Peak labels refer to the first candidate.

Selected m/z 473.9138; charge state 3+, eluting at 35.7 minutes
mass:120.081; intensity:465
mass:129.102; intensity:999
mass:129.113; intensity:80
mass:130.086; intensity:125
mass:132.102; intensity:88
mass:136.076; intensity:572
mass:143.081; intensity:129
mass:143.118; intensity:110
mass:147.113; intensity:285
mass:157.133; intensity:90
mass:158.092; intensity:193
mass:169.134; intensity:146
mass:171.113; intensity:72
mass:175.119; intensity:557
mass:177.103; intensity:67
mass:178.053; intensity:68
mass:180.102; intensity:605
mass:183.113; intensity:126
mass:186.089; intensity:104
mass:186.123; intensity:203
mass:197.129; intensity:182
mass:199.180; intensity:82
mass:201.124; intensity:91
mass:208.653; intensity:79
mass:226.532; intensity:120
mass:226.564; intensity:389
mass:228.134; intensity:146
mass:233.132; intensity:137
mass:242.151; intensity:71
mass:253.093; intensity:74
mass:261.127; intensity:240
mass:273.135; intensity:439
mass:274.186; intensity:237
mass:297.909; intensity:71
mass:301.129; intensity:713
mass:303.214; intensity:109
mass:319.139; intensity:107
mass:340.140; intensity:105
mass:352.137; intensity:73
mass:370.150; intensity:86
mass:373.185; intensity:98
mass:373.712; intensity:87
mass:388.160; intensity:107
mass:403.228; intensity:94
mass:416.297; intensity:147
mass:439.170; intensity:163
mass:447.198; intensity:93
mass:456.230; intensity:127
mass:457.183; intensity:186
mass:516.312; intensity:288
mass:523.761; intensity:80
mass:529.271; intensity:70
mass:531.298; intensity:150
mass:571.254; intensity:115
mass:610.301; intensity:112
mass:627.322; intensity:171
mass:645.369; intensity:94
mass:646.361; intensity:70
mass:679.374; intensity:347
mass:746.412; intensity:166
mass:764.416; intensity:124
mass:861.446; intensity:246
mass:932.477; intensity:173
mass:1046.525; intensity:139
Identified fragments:
ion	m/z
y1 +R	175.119
y2 +K	303.214
y3 +L	416.297
y3^2	208.653
y5 +ND	645.369
y6 +T	746.412
y6^2	373.712
y7 +D	861.446
y8 +A	932.477
y9 +N	1046.525
y9^2	523.761
b2 +LM[Oxidation]	261.127
y1-NH3	158.092
b2-CH4SO	197.129
a2	233.132
Imm-R	129.113
Possible identities: {"LM[Oxidation]LNADTNDLKR": "very high, 99%"}
Mods: oxidation on M2; Elemental formula: C58H102N18O21S; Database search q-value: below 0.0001; Protein match: ABC-type multidrug transport system, ATPase and permease component (Ferpe_1073, H9UCD6); Protein's organism: Fervidobacterium pennivorans; Neutral mass: 1418.720 Da

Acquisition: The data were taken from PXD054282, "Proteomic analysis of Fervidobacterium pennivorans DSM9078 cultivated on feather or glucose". This sample is of Fervidobacterium pennivorans DSM 9078 origin. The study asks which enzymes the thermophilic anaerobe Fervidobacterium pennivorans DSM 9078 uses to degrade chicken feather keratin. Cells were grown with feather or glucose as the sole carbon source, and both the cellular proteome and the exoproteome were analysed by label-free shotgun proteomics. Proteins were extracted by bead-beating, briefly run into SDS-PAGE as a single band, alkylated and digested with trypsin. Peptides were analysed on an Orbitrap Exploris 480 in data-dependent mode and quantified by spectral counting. Recorded for this sample: strain: DSM 9078; genome: CP003260. The peptides come from proteins digested with trypsin. The instrument used was Orbitrap Exploris 480.